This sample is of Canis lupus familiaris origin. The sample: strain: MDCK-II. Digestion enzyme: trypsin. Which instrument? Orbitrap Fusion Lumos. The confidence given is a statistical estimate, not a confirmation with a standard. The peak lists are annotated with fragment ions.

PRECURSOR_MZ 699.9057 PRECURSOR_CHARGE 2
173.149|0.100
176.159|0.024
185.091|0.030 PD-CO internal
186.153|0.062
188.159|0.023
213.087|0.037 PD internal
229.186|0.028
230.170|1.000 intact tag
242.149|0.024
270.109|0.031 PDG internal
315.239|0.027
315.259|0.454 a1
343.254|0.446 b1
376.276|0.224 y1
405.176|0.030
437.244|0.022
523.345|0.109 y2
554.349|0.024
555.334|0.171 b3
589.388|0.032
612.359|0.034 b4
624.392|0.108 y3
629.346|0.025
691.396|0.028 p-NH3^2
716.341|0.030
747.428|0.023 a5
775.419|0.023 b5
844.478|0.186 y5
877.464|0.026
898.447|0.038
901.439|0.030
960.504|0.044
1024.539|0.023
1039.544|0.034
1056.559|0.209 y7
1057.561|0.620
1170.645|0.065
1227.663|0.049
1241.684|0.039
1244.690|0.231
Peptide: (tmt)-LPDGYTFK(tmt) (99%)
Modifications: a TMT 6/10/11-plex tag on the N-terminus and a TMT 6/10/11-plex tag on K8
Formula: C61[13C]8H105N11[15N]2O17
Calculated monoisotopic mass: 1397.7960 Da
Precursor error: +0.6 ppm
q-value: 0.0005
Neutral mass: 1397.797 Da